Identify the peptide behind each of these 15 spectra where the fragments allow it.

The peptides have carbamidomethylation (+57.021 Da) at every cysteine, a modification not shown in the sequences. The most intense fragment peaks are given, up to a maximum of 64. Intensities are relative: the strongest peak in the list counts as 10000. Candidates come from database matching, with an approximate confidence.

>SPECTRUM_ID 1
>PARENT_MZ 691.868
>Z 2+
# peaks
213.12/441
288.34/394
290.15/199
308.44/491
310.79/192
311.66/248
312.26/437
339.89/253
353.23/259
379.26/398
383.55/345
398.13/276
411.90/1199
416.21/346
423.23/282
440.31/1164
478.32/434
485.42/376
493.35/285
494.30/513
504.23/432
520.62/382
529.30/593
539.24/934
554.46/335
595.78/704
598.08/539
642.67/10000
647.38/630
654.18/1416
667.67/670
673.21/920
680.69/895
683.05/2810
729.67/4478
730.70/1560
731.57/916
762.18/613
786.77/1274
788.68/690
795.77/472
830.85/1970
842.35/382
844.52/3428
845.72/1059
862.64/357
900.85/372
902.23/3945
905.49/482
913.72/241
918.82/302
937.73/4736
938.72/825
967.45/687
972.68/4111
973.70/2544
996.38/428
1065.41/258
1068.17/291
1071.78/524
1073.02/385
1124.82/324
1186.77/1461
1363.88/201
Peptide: VPDVQDGE[Methyl]LQLR - 90%
Modified residues: methylation on E8
Share of listed intensity explained: 53%
Cleavages seen: 9 of 11
From protein: Isoform 3 of Plectin (PLEC, Q15149-3)
Taxon: Homo sapiens
Measured neutral mass: 1381.721 Da
Order not fixed by the main ion series: G7-E8, L11-R12
Peak assignments:
288.34 → y2
312.26 → b3
416.21 → y3
529.30 → y4
539.24 → b5
642.67 → y11²⁺
654.18 → b6
683.05 → p-H2O²⁺
729.67 → y6
730.70 → y6 iso1
844.52 → y7
845.72 → y7 iso1
967.45 → b9
972.68 → y8
973.70 → y8 iso1
1071.78 → y9
1186.77 → y10

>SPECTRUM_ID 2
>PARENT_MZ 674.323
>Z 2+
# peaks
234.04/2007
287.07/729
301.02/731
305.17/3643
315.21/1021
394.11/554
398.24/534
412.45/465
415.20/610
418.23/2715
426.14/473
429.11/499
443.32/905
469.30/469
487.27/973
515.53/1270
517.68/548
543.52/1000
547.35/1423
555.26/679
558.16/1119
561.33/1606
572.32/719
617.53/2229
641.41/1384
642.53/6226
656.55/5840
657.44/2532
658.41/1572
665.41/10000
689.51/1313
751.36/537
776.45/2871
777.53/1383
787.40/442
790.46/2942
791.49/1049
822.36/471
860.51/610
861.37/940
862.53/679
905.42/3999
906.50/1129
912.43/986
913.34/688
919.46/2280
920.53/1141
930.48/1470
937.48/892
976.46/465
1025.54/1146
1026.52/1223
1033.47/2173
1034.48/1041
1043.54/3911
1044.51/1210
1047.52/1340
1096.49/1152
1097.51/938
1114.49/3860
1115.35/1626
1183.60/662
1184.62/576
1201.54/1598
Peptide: GGGEQETQE[Methyl]LASK - 70%; GGGE[Methyl]QETQELASK - 15%
The peaks do not settle the modification site.
From protein: Transcriptional regulator protein Pur-beta (PURB, Q96QR8)
Taxon: Homo sapiens
Measured neutral mass: 1346.631 Da
Peak assignments under the best match:
234.04 → y2
287.07 → y3-H2O
301.02 → b4
305.17 → y3
418.23 → y4
429.11 → b5
558.16 → b6
561.33 → y5
617.53 → y11²⁺
665.41 → p-H2O²⁺
689.51 → y6
787.40 → b8
790.46 → y7
791.49 → y7 iso1
912.43 → b9-H2O
919.46 → y8
920.53 → y8 iso1
930.48 → b9
1025.54 → b10-H2O
1026.52 → b10-NH3
1043.54 → b10
1044.51 → b10 iso1
1047.52 → y9
1096.49 → b11-H2O
1114.49 → b11
1115.35 → b11 iso1
1183.60 → b12-H2O
1201.54 → b12

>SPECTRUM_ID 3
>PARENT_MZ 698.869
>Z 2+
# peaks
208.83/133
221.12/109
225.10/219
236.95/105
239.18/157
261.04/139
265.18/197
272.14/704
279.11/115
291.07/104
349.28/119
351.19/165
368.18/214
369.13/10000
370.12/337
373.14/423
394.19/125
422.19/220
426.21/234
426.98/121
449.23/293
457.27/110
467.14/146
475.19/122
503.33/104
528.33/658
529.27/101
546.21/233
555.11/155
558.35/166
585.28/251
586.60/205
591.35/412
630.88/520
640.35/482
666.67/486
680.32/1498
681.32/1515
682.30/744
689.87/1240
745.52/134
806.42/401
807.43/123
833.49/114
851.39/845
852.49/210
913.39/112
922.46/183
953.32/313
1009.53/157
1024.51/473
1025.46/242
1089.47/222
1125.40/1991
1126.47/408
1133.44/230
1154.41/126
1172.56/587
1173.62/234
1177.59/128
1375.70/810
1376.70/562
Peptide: [Delta:H(2)C(2)]-VVYSAFLM[Oxidation]ATPR - 85%
Modified residues: an acetaldehyde adduct on the N-terminus and oxidation on M8
Share of listed intensity explained: 31%
Cleavages seen: 6 of 11
From protein: 116 kDa U5 small nuclear ribonucleoprotein component (EFTUD2, Q15029)
Taxon: Homo sapiens
Measured neutral mass: 1395.723 Da
Order not fixed by the main ion series: V1-V2, Y3-A5, F6-L7, P11-R12
Peak assignments:
225.10 → b2
272.14 → y2
373.14 → y3
528.33 → b5-H2O
529.27 → b5-H2O iso1
546.21 → b5
591.35 → y5
689.87 → p-H2O²⁺
806.42 → b7
807.43 → b7 iso1
851.39 → y7
852.49 → y7 iso1
953.32 → b8
1024.51 → b9
1025.46 → b9 iso1
1125.40 → b10
1126.47 → b10 iso1
1172.56 → y10
1173.62 → y10 iso1

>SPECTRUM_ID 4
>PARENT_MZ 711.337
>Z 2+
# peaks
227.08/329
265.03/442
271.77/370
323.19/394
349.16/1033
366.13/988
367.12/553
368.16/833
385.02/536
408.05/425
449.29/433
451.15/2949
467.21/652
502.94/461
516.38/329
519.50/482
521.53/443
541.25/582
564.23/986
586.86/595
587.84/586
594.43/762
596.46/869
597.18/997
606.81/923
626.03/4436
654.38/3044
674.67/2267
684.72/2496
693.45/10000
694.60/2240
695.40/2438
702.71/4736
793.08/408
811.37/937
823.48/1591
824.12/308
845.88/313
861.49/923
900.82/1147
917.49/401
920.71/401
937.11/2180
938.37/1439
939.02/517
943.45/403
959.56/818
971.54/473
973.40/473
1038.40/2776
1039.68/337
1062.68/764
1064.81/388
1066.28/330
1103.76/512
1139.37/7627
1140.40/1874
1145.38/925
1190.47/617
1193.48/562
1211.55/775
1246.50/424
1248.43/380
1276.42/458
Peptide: NPATTNQTE[Methyl]FER - 90%
Modified residues: methylation on E9
Share of listed intensity explained: 36%
Cleavages seen: 7 of 11
From protein: Cyclin-dependent kinase 9 (CDK9, P50750)
Taxon: Homo sapiens
Measured neutral mass: 1420.659 Da
Order not fixed by the main ion series: P2-A3, T8-E9, F10-R12
Peak assignments:
265.03 → b3-H2O
366.13 → b4-H2O
451.15 → y3
467.21 → b5-H2O
654.38 → y11²⁺
695.40 → y5
811.37 → b8-NH3
823.48 → y6
937.11 → y7
943.45 → a9
971.54 → b9
1038.40 → y8
1139.37 → y9
1140.40 → y9 iso1
1193.48 → y10-NH3

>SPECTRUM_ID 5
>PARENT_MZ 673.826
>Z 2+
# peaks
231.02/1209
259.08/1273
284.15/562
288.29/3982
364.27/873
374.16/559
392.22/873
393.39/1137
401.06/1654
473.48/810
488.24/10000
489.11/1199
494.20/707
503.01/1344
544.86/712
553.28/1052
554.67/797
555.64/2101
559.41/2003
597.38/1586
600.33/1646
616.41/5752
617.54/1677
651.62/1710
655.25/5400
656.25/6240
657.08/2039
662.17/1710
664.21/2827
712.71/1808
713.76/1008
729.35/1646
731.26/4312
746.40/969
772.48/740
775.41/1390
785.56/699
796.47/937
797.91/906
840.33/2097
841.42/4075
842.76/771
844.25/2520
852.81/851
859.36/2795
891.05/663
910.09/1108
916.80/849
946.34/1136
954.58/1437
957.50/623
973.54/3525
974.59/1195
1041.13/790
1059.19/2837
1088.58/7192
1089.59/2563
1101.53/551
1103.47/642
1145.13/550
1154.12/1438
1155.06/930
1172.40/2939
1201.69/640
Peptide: not identified
Measured neutral mass: 1345.637 Da

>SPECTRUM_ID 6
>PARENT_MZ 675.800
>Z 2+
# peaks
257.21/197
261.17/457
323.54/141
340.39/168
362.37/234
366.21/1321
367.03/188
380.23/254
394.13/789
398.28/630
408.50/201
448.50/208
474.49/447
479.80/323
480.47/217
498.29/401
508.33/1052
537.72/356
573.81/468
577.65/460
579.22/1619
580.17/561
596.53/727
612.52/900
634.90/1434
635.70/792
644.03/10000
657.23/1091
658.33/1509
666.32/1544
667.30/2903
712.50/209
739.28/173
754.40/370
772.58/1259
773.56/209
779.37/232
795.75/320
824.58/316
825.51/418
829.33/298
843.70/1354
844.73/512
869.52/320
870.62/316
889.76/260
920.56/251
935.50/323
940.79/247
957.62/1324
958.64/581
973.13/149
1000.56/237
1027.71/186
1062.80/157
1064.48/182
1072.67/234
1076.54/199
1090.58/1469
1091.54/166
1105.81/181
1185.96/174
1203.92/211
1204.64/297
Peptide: [Delta:H(2)C(2)]-M[Oxidation]GYNACTLHGGK - 85%
Modified residues: an acetaldehyde adduct on the N-terminus and oxidation on M1
Share of listed intensity explained: 36%
Cleavages seen: 7 of 11
From protein: Probable ATP-dependent RNA helicase DDX23 (DDX23, Q9BUQ8)
Taxon: Homo sapiens
Measured neutral mass: 1349.585 Da
Order not fixed by the main ion series: M1-Y3, T7-L8
Peak assignments:
261.17 → y3
366.21 → a3
380.23 → y4-H2O
394.13 → b3
398.28 → y4
508.33 → b4
579.22 → b5
580.17 → b5 iso1
612.52 → y6
754.40 → y7-H2O
772.58 → y7
773.56 → y7 iso1
825.51 → y8-H2O
843.70 → y8
844.73 → y8 iso1
935.50 → b8-H2O
957.62 → y9
958.64 → y9 iso1
1072.67 → b9-H2O
1090.58 → b9
1091.54 → b9 iso1
1204.64 → b11

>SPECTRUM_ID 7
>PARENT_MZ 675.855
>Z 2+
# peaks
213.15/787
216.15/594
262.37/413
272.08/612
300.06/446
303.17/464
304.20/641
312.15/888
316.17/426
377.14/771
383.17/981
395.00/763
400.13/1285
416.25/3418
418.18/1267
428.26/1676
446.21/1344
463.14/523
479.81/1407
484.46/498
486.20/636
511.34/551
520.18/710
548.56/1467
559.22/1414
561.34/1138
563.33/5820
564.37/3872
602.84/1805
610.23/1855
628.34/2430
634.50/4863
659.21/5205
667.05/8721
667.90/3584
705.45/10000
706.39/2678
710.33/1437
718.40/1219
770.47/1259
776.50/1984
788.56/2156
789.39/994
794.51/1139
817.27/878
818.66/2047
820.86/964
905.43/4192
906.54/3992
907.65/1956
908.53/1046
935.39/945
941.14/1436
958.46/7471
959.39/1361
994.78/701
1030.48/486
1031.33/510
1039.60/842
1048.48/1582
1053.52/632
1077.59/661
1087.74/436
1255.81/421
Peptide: AGSSE[Methyl]SIAAFIQR - 50%
Measured neutral mass: 1349.695 Da
Peak assignments:
216.15 → b3
416.25 → y3
418.18 → a5
428.26 → b5-H2O
446.21 → b5
563.33 → y4
628.34 → b7-H2O
634.50 → y5
667.05 → p-H2O²⁺
705.45 → y6
706.39 → y6 iso1
770.47 → b9-H2O
788.56 → b9
789.39 → b9 iso1
818.66 → y7
905.43 → y8
935.39 → b10
1048.48 → b11 or y9

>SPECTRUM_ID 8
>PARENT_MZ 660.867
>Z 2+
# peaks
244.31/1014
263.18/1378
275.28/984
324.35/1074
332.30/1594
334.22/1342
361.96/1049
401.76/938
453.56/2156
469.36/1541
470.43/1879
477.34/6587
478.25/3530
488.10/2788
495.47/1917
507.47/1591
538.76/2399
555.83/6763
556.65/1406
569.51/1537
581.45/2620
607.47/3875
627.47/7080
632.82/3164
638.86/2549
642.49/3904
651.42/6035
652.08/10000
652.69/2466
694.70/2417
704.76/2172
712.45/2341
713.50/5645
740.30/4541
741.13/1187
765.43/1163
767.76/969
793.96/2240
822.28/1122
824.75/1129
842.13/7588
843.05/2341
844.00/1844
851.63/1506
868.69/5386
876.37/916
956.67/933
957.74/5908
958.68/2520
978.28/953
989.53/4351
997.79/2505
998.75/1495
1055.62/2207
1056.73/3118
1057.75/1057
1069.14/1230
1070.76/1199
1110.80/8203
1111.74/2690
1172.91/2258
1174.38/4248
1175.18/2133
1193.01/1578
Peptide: [Delta:H(2)C(2)]-AILEQISAHGQK - 80%
Measured neutral mass: 1319.719 Da
Peak assignments:
275.28 → y2
324.35 → b3
332.30 → y3
453.56 → b4
469.36 → y4
555.83 → y10²⁺
581.45 → b5
627.47 → y6
652.08 → p-H2O²⁺
694.70 → b6
740.30 → y7
741.13 → y7 iso1
851.63 → y8-NH3
868.69 → y8
989.53 → b9
997.79 → y9
998.75 → y9 iso1
1110.80 → y10
1111.74 → y10 iso1

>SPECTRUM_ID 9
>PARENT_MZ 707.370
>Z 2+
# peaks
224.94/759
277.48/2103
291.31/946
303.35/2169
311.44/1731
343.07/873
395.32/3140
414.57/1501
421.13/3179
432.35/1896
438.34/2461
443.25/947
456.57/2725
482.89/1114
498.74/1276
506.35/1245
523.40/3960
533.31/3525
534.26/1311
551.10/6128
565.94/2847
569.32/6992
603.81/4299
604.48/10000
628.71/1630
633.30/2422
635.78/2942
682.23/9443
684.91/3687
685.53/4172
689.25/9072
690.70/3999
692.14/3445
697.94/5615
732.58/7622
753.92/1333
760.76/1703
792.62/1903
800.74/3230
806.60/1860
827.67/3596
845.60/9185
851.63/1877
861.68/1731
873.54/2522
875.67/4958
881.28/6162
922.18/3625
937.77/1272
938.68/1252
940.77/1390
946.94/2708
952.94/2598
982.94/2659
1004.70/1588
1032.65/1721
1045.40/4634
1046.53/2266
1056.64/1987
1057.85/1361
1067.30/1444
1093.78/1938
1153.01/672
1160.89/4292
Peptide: [Delta:H(2)C(2)]-LNDSILQATEQR - 90%
Modified residues: an acetaldehyde adduct on the N-terminus
Share of listed intensity explained: 35%
Cleavages seen: 8 of 11
From protein: Desmoplakin (DSP, P15924)
Taxon: Homo sapiens
Measured neutral mass: 1412.725 Da
Order not fixed by the main ion series: L1-N2, S4-I5, Q11-R12
Peak assignments:
303.35 → y2
432.35 → y3
438.34 → b4-H2O
523.40 → y9²⁺
533.31 → y4
534.26 → y4 iso1
569.32 → b5
604.48 → y5
682.23 → b6
732.58 → y6
845.60 → y7
1045.40 → y9
1046.53 → y9 iso1
1160.89 → y10

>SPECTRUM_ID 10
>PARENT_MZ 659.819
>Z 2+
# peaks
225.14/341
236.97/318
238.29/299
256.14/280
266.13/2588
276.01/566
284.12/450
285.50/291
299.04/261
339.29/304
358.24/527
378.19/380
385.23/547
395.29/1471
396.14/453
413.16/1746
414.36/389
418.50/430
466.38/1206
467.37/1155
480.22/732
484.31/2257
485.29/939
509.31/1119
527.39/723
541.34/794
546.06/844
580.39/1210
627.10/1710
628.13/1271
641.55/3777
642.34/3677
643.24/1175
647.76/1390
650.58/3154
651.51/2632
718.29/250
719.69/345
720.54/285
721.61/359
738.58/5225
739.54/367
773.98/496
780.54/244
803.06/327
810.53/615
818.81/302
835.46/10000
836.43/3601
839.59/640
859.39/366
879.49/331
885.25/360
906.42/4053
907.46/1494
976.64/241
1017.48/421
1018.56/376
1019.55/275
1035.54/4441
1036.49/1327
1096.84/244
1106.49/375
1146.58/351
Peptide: [Acetyl]-LQEAPSAASQM[Oxidation]K - 55%
Measured neutral mass: 1317.623 Da
Peak assignments:
256.14 → a2
266.13 → b2-H2O
284.12 → b2
385.23 → a3
395.29 → b3-H2O
413.16 → b3
414.36 → b3 iso1
466.38 → b4-H2O
484.31 → b4
485.29 → b4 iso1
509.31 → y4
580.39 → y5
650.58 → p-H2O²⁺
738.58 → y7
810.53 → b8
835.46 → y8
836.43 → y8 iso1
879.49 → b9-H2O
906.42 → y9
907.46 → y9 iso1
1017.48 → y10-H2O
1035.54 → y10
1036.49 → y10 iso1
1146.58 → y11-NH3

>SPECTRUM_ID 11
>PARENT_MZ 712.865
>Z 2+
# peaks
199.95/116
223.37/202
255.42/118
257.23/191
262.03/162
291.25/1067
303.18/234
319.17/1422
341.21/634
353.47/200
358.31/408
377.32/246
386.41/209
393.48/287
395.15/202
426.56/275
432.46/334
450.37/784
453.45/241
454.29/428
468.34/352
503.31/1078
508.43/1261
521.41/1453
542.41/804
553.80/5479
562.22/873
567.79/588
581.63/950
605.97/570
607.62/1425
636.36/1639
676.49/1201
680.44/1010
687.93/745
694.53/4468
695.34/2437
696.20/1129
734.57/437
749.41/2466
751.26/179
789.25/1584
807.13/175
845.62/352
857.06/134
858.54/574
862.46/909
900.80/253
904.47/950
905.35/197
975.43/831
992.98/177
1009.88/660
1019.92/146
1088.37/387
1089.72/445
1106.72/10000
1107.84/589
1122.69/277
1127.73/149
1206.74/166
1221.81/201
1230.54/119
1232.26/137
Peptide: [Delta:H(2)C(2)]-EYPFILDAFQR - 90%
Modified residues: an acetaldehyde adduct on the N-terminus
Share of listed intensity explained: 57%
Cleavages seen: 7 of 10
From protein: Exosome RNA helicase MTR4 (MTREX, P42285)
Taxon: Homo sapiens
Measured neutral mass: 1423.715 Da
Order not fixed by the main ion series: E1-Y2, P3-F4, Q10-R11
Peak assignments:
291.25 → a2
303.18 → y2
319.17 → b2
450.37 → y3
503.31 → y4-H2O
521.41 → y4
553.80 → y9²⁺
636.36 → y5
676.49 → b5
749.41 → y6
789.25 → b6
845.62 → y7-NH3
862.46 → y7
904.47 → b7
905.35 → b7 iso1
975.43 → b8
1089.72 → y9-NH3
1106.72 → y9
1107.84 → y9 iso1
1122.69 → b9

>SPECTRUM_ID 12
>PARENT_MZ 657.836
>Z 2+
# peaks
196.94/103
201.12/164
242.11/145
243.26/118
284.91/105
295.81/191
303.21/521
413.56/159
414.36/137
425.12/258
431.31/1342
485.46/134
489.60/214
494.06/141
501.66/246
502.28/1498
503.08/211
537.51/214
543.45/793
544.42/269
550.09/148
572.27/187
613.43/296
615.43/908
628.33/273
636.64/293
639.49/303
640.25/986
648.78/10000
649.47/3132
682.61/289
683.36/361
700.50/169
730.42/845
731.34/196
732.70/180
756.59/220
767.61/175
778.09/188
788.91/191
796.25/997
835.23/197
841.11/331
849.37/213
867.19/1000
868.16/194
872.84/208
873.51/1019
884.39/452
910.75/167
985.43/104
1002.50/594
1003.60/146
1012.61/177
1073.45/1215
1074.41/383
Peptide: QLAEE[Methyl]DLAQQR - 90%
Modified residues: methylation on E5
Share of listed intensity explained: 60%
Cleavages seen: 8 of 10
From protein: Plectin (PLEC, Q15149)
Taxon: Homo sapiens
Measured neutral mass: 1313.657 Da
Order not fixed by the main ion series: Q1-L2, Q10-R11
Peak assignments:
303.21 → y2
425.12 → b4-NH3
431.31 → y3
502.28 → y4
503.08 → y4 iso1
537.51 → y9²⁺
615.43 → y5
648.78 → p-H2O²⁺
683.36 → b6-NH3
730.42 → y6
731.34 → y6 iso1
873.51 → y7
884.39 → b8
1002.50 → y8
1003.60 → y8 iso1
1073.45 → y9
1074.41 → y9 iso1

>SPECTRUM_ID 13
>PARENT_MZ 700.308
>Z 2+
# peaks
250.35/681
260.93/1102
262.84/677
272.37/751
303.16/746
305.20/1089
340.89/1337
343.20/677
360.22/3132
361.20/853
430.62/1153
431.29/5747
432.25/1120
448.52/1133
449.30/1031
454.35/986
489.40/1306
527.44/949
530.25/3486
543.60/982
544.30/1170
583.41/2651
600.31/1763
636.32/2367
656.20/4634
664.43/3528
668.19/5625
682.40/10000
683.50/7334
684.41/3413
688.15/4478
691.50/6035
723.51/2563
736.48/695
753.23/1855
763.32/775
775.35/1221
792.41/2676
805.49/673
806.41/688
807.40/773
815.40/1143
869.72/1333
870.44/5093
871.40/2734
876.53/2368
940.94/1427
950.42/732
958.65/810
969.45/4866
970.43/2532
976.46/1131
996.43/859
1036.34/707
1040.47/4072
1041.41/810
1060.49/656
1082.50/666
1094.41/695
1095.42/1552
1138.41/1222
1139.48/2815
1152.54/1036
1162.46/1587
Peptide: [Acetyl]-SMVAVM[Oxidation]DSDTTGK - 85%
Modified residues: acetylation on the N-terminus and oxidation on M6
Share of listed intensity explained: 39%
Cleavages seen: 7 of 12
From protein: Calpain small subunit 1 (CAPNS1, P04632)
Taxon: Homo sapiens
Measured neutral mass: 1398.601 Da
Order not fixed by the main ion series: S1-M2, S8-T10, T11-K13
Peak assignments:
305.20 → y3
343.20 → b3-NH3
360.22 → b3
361.20 → b3 iso1
431.29 → b4
432.25 → b4 iso1
530.25 → b5
691.50 → p-H2O²⁺
723.51 → y7
792.41 → b7
870.44 → y8
871.40 → y8 iso1
969.45 → y9
970.43 → y9 iso1
976.46 → b9-H2O
1040.47 → y10
1041.41 → y10 iso1
1095.42 → b10
1139.48 → y11

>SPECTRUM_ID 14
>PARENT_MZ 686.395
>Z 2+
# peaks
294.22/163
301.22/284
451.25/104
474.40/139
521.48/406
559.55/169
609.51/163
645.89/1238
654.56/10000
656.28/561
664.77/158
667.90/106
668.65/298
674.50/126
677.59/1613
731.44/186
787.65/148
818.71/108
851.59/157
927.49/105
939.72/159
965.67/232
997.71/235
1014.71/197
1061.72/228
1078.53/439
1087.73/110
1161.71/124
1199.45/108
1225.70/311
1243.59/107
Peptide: [Delta:H(2)C(2)]-QRPIPLSM[Oxidation]IFK - 85%
Modified residues: an acetaldehyde adduct on the N-terminus and oxidation on M8
Share of listed intensity explained: 16%
Cleavages seen: 4 of 10
From protein: RelA-associated inhibitor (PPP1R13L, Q8WUF5)
Taxon: Homo sapiens
Measured neutral mass: 1370.775 Da
Order not fixed by the main ion series: Q1-I4, P5-M8
Peak assignments:
521.48 → b4
677.59 → p-H2O²⁺
965.67 → b8
1078.53 → b9
1225.70 → b10

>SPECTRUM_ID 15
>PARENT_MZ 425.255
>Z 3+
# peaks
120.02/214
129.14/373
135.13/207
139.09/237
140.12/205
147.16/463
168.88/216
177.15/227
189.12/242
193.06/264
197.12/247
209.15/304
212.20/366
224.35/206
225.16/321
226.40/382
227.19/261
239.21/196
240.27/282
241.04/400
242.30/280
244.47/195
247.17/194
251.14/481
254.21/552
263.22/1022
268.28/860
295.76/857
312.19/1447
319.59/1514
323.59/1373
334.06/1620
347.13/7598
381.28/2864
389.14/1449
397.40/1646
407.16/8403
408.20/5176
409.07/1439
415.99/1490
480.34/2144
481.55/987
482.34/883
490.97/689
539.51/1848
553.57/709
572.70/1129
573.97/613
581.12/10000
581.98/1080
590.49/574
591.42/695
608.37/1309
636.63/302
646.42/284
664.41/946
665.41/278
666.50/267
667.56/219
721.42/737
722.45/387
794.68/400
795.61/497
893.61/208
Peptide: [Delta:H(2)C(2)]-LGDKILQVSFK - 65%
Measured neutral mass: 1272.743 Da
Peak assignments:
120.02 → Imm-F
129.14 → y1-H2O
147.16 → y1
197.12 → b2
268.28 → b5-H2O²⁺
295.76 → y5-H2O²⁺
312.19 → b3
334.06 → b6²⁺
381.28 → y3
480.34 → y4
490.97 → b9²⁺
539.51 → y9²⁺
608.37 → y5
721.42 → y6
722.45 → y6 iso1
893.61 → b8

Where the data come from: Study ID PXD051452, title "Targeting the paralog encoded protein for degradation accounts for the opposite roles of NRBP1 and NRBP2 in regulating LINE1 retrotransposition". Sample species: Homo sapiens. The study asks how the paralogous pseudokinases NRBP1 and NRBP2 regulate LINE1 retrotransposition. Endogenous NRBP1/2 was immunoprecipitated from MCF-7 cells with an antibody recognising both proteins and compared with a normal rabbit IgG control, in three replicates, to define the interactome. enzyme=trypsin. Fragment m/z values are accurate only to about 0.5.